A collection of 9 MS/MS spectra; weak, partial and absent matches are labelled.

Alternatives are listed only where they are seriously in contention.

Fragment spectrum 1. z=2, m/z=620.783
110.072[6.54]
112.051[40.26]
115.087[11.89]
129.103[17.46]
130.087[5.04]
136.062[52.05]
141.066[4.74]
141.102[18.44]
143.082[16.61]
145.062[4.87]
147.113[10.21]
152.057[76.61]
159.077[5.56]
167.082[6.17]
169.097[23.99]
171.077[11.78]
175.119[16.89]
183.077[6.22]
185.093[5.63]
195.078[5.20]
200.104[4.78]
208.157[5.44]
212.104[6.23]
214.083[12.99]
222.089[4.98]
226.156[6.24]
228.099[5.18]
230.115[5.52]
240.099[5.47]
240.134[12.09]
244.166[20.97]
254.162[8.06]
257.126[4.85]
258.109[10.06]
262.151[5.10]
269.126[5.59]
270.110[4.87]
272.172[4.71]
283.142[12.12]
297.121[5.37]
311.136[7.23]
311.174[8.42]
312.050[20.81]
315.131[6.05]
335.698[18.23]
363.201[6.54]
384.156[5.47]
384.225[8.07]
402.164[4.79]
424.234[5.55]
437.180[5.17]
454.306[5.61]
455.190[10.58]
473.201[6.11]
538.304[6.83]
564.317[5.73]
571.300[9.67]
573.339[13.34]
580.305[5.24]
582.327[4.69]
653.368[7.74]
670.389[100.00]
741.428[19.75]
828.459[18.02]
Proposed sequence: SGS[Phospho]TSAPPLTSR - likely, 75%; SGST[Phospho]SAPPLTSR - long shot, 15%; S[Phospho]GSTSAPPLTSR - long shot, 5%
Protein match: Phospholipid metabolism enzyme regulator (NCU08961, V5IMV5)
Residues: 377-388
Organism: Neurospora crassa
Peak annotations, taking the likeliest candidate: 175.12 -> y1+, 262.15 -> y2+, 363.20 -> y3+, 573.34 -> y5+, 670.39 -> y6+, 335.70 -> y6++, 741.43 -> y7+, 828.46 -> y8+, 145.06 -> b2+, 653.37 -> y6-NH3+, 214.08 -> b3-H3PO4+, 315.13 -> b4-H3PO4+, 402.16 -> b5-H3PO4+, 473.20 -> b6-H3PO4+

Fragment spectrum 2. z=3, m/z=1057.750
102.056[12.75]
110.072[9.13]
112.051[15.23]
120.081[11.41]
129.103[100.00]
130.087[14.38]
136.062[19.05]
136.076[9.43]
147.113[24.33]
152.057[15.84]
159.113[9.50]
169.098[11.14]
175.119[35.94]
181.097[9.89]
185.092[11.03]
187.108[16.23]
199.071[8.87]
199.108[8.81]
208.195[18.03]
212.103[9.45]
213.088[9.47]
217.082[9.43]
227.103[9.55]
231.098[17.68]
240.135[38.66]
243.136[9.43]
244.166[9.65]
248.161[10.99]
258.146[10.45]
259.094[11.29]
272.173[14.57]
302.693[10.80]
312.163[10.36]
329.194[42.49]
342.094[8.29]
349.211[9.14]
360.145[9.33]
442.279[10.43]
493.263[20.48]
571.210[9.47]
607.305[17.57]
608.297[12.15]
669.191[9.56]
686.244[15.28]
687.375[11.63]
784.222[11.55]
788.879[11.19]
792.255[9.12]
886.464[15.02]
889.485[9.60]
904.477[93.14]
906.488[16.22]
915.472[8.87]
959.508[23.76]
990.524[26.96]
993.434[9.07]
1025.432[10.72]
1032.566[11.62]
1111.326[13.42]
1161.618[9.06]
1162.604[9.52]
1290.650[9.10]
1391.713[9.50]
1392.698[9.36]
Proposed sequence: DDRS[Phospho]DDES[Phospho]ELEDDVTEEKPTVNGSTTK - near certain, 99%
Matched intensity: 41%
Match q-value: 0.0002
Protein match: Longevity-assurance protein 1 (NCU00008, Q7RY97)
Residues: 404-430
Organism: Neurospora crassa
Stretches of unproven order: D1-D5, E7-V14, P19-V21, G23-S24
Peak annotations: 147.11 -> y1+, 248.16 -> y2+, 349.21 -> y3+, 493.26 -> y5+, 607.31 -> y6+, 904.48 -> y9+, 1032.57 -> y10+, 1161.62 -> y11+, 1290.65 -> y12+, 1391.71 -> y13+, 669.19 -> b5+, 784.22 -> b6+, 129.10 -> y1-H2O+, 130.09 -> y1-NH3+, 886.46 -> y9-H2O+, 571.21 -> b5-H3PO4+, 686.24 -> b6-H3PO4+, 1111.33 -> b9-H3PO4+, 792.26 -> b13-H3PO4++, 102.06 -> E immonium

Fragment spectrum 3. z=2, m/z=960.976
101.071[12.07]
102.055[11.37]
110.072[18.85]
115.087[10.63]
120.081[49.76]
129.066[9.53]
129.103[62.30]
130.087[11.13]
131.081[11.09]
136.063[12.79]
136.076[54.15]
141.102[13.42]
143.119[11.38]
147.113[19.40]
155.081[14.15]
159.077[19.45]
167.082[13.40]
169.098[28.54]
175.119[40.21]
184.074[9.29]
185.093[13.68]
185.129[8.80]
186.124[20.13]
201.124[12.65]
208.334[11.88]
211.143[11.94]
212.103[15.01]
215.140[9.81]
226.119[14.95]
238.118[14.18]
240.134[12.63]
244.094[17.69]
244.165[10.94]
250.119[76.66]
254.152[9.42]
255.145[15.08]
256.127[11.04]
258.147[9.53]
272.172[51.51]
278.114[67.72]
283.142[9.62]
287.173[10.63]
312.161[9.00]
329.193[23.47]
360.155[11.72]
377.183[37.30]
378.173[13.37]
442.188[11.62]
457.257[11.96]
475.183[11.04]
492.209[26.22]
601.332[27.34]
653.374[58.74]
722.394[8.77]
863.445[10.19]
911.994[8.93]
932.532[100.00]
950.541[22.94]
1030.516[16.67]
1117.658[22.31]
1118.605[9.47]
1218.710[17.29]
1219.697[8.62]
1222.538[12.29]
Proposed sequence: NYVDLTGKPLS[Phospho]PVQGPR - very likely, 90%
Matched intensity: 56%
Protein match: Enhancer of polycomb-like protein 1 (epl-1, Q7S747)
Residues: 373-389
Organism: Neurospora crassa
Stretches of unproven order: N1-Y2, L5-K8, P9-S11, P12-V13
Peak annotations: 175.12 -> y1+, 272.17 -> y2+, 329.19 -> y3+, 457.26 -> y4+, 653.37 -> y6+, 1030.52 -> y9+, 278.11 -> b2+, 377.18 -> b3+, 492.21 -> b4+, 255.15 -> y2-NH3+, 722.39 -> y7-H3PO4+, 932.53 -> y9-H3PO4+, 1117.66 -> y11-H3PO4+, 360.16 -> b3-NH3+, 475.18 -> b4-NH3+, 250.12 -> a2+, 911.99 -> precursor-H3PO4++, 131.08 -> int(TG-CO), 155.08 -> int(GP), 159.08 -> int(TG), 186.12 -> int(GK), 211.14 -> int(PL), 215.14 -> int(LT), 283.14 -> int(QGP), 287.17 -> int(TGK), 101.07 -> Q immonium, 136.08 -> Y immonium

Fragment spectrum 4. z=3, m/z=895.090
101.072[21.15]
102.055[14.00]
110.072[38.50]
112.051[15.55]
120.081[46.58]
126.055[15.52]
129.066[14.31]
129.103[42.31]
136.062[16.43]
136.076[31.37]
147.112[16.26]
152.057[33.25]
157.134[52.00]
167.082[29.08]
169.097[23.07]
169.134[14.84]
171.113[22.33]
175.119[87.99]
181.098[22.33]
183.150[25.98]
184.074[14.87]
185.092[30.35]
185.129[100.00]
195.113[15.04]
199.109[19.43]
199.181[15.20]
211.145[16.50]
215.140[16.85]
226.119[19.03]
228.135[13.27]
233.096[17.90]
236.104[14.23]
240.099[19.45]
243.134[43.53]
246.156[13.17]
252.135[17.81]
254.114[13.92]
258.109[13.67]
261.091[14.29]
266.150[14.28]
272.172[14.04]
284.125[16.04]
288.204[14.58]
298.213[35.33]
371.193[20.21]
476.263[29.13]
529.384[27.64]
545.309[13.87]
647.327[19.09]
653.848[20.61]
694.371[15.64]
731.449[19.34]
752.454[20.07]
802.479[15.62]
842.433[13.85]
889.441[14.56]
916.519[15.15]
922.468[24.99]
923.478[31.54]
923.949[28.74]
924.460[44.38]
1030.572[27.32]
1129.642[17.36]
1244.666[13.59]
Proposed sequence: ALLEQPSS[Phospho]PSYDADVNNASDLIKR - very likely, 90%
Matched intensity: 35%
Protein match: Spindle pole body component (NCU04319, Q1K720)
Residues: 49-72
Organism: Neurospora crassa
Stretches of unproven order: A1-L2, E4-S8, P9-A13, S19-D20, L21-K23
Peak annotations: 175.12 -> y1+, 529.38 -> y4+, 731.45 -> y6+, 802.48 -> y7+, 916.52 -> y8+, 1030.57 -> y9+, 1129.64 -> y10+, 1244.67 -> y11+, 889.44 -> y16++, 185.13 -> b2+, 298.21 -> b3+, 923.95 -> y17-H3PO4++, 157.13 -> a2+, 371.19 -> int(LEQ), 101.07 -> Q immonium, 102.06 -> E immonium, 136.08 -> Y immonium

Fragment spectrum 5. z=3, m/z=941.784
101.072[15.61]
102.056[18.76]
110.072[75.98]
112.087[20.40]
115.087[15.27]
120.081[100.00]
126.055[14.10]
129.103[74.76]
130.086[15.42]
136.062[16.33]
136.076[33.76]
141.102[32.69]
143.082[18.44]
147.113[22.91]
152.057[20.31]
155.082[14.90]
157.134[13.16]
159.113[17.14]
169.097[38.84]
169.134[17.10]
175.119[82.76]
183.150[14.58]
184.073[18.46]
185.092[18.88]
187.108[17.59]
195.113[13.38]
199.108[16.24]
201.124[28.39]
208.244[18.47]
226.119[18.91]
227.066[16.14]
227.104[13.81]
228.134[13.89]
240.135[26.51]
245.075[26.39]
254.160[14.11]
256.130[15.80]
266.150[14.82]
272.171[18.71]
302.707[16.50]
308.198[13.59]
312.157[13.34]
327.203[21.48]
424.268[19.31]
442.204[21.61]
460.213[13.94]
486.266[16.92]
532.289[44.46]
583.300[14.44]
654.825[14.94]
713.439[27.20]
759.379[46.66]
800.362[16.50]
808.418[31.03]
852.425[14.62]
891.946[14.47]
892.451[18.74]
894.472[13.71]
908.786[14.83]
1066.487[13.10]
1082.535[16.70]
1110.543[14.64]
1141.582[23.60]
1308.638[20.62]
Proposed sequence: RVVS[Phospho]PSMGEGGAPPLPAHLQDDYPPR - toss-up, 55%; other - toss-up, 45%
Peak annotations: 175.12 -> y1+, 272.17 -> y2+, 532.29 -> y4+, 1308.64 -> y11+, 654.83 -> y11++, 808.42 -> y14++, 254.16 -> y2-H2O+, 891.95 -> y17-H2O++, 892.45 -> y17-NH3++, 120.08 -> b2-NH3++, 424.27 -> b4-H3PO4+, 1110.54 -> b12-H3PO4+, 226.12 -> int(GAP), 266.15 -> int(APP), 308.20 -> int(PPL), 101.07 -> Q immonium, 102.06 -> E immonium, 110.07 -> H immonium, 112.09 -> R-NH3 immonium, 136.08 -> Y immonium

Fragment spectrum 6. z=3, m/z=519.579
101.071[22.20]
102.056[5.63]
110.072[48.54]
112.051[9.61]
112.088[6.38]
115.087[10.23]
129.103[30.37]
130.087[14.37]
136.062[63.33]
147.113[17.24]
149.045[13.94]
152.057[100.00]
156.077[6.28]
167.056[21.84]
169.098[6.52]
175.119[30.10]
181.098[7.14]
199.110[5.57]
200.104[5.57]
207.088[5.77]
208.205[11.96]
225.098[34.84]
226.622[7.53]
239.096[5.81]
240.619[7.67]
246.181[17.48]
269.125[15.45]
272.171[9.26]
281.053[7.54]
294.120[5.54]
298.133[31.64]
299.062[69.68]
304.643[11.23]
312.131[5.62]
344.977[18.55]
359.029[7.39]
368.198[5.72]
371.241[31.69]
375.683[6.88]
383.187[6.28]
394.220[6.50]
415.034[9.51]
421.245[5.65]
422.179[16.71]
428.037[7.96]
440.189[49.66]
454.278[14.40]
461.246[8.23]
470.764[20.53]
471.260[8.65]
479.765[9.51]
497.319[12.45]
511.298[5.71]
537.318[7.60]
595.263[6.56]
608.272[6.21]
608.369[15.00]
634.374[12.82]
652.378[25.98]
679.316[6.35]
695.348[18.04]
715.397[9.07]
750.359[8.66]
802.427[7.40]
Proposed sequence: SHSQPAAQPTT[Phospho]PVR - very likely, 95%
Matched intensity: 34%
Protein match: TRAPP complex protein TRS85 (NCU05213, Q7S9C1)
Residues: 42-55
Organism: Neurospora crassa
Stretches of unproven order: S1-H2, P9-T11, P12-V13
Peak annotations: 175.12 -> y1+, 371.24 -> y3+, 750.36 -> y6+, 375.68 -> y6++, 225.10 -> b2+, 312.13 -> b3+, 440.19 -> b4+, 269.13 -> b5++, 608.27 -> b6+, 304.64 -> b6++, 679.32 -> b7+, 454.28 -> y4-H3PO4+, 652.38 -> y6-H3PO4+, 207.09 -> b2-H2O+, 294.12 -> b3-H2O+, 422.18 -> b4-H2O+, 101.07 -> Q immonium, 110.07 -> H immonium, 112.09 -> R-NH3 immonium

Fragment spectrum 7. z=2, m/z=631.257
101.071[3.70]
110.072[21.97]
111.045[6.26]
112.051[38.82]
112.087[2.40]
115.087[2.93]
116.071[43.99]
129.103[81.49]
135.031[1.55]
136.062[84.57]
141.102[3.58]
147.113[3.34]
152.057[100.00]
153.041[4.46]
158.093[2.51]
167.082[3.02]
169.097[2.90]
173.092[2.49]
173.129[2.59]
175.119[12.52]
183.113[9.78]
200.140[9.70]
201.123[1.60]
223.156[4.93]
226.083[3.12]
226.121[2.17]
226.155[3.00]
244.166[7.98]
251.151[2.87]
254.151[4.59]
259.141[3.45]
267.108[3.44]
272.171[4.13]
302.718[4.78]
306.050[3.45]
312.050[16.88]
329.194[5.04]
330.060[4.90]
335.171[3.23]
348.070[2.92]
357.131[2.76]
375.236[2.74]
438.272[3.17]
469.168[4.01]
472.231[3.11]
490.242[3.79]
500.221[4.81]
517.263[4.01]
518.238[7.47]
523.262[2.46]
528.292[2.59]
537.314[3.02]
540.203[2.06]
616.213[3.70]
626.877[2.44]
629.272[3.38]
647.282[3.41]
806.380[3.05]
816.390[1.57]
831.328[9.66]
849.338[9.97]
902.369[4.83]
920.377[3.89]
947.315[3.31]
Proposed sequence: [Gln->pyro-Glu]-QSS[Phospho]LHESDAKP - toss-up, 50%; [Gln->pyro-Glu]-QS[Phospho]SLHESDAKP - toss-up, 45%
Protein match: AMP deaminase (NCU02979, F5HH09)
Residues: 998-1008
Organism: Neurospora crassa
Peak annotations, taking the likeliest candidate: 116.07 -> y1+, 244.17 -> y2+, 517.26 -> y5+, 616.21 -> b5+, 947.32 -> b8+, 226.16 -> y2-H2O+, 518.24 -> b5-H3PO4+, 647.28 -> b6-H3PO4+, 849.34 -> b8-H3PO4+, 920.38 -> b9-H3PO4+, 101.07 -> Q immonium, 110.07 -> H immonium

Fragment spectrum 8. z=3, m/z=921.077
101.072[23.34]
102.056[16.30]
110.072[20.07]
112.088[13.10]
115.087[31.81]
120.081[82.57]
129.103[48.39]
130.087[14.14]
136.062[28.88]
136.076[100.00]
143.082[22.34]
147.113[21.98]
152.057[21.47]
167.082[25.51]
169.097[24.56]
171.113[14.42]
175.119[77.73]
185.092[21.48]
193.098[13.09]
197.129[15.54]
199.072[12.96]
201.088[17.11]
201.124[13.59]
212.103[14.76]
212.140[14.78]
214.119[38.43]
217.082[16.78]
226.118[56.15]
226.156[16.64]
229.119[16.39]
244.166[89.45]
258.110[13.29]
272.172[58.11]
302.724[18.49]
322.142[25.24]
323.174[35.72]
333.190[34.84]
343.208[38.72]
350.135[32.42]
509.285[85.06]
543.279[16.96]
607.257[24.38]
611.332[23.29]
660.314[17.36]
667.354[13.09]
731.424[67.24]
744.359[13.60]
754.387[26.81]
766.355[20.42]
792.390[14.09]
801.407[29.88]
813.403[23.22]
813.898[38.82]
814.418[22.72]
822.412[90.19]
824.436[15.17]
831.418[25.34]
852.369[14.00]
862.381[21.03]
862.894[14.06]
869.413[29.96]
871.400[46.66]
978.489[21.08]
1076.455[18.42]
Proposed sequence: AAALDTPQSESSTFSSTLDSSAPS[Phospho]PAR - very likely, 90%
Matched intensity: 30%
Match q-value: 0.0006
Protein match: UV-damage endonuclease (mus-18, Q01408)
Residues: 8-34
Organism: Neurospora crassa
Stretches of unproven order: L4-T6, P7-D19, S20-A22, P23-S24, P25-A26
Peak annotations: 175.12 -> y1+, 343.21 -> y3+, 607.26 -> y5+, 852.37 -> y8+, 143.08 -> b2+, 214.12 -> b3+, 543.28 -> b6+, 509.29 -> y5-H3PO4+, 667.35 -> y7-H3PO4+, 754.39 -> y8-H3PO4+, 869.41 -> y9-H3PO4+, 115.09 -> a2+, 322.14 -> int(FSS), 101.07 -> Q immonium, 102.06 -> E immonium, 112.09 -> R-NH3 immonium, 120.08 -> F immonium

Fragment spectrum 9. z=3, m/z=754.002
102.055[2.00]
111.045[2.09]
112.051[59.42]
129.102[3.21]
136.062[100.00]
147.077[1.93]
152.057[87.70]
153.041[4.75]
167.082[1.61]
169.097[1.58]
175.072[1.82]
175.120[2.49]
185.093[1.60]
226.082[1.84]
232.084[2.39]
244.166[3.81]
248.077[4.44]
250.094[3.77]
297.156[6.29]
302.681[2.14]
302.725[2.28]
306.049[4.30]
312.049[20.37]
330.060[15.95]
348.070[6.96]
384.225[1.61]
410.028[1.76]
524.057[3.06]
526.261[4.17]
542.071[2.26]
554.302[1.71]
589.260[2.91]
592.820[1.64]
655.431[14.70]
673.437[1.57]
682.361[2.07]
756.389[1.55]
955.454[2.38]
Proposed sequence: SSEERPPTATTNATTM[Oxidation]SAS[Phospho]PK - likely, 70%; SSEERPPTATTNATTM[Oxidation]S[Phospho]ASPK - long shot, 5%; other - long shot, 25%
Peak annotations, taking the likeliest candidate: 244.17 -> y2+, 175.07 -> b2+, 589.26 -> b5+, 955.45 -> b9+, 129.10 -> y1-H2O+, 384.23 -> y4-H3PO4+, 147.08 -> a2+, 102.06 -> E immonium

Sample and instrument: The sample material stems from Neurospora crassa. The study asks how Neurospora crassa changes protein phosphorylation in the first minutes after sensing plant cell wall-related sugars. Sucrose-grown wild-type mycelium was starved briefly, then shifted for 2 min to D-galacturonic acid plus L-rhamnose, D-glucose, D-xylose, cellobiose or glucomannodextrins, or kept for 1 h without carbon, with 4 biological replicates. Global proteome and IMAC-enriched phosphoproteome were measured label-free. Enzymatic digestion was performed using trypsin. The spectra were recorded on Q Exactive.